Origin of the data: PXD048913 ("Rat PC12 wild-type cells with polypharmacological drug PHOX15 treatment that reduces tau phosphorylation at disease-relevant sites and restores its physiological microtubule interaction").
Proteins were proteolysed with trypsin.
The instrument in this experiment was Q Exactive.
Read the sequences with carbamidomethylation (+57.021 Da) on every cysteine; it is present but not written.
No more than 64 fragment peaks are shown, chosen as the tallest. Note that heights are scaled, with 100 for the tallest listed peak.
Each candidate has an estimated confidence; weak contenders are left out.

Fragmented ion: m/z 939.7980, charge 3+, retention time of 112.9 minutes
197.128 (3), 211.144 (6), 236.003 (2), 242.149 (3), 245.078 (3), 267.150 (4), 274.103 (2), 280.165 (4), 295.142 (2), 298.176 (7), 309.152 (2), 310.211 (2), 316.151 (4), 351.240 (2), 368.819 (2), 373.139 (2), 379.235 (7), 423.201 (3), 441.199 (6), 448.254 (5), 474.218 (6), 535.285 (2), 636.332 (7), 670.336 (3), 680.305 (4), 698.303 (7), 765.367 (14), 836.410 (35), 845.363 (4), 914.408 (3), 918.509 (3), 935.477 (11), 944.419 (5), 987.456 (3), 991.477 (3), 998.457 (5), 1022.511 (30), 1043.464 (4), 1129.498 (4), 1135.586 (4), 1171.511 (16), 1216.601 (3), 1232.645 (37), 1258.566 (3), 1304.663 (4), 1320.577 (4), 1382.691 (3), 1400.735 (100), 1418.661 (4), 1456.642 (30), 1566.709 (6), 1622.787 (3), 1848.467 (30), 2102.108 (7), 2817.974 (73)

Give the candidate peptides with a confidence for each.
LSDASPVEDEQFVPAPLSVAETSSSVR
Confidence in the match: high

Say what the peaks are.
1400.735 (y14) | 1232.645 (y12) | 836.410 (y8) | 1022.511 (y10) | 1171.511 (b11) | 765.367 (y7) | 935.477 (y9) | 698.303 (int PVEDEQ) | 298.176 (int PLS) | 636.332 (y6) | 379.235 (int PAPL) | 211.144 (int PL) | 441.199 (int PVED) | 474.218 (b5) | 448.254 (y4) | 1135.586 (y11) | 280.165 (int PLS-H2O) | 1043.464 (b10) | 316.151 (b3) | 197.128 (int PV) | 914.408 (b9) | 670.336 (b7) | 245.078 (int ED) | 535.285 (y5) | 274.103 (int SDA)

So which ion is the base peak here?
The signal at m/z 1400.735 corresponds to y14, namely the last 14 residues (PAPLSVAETSSSVR), charge 1+.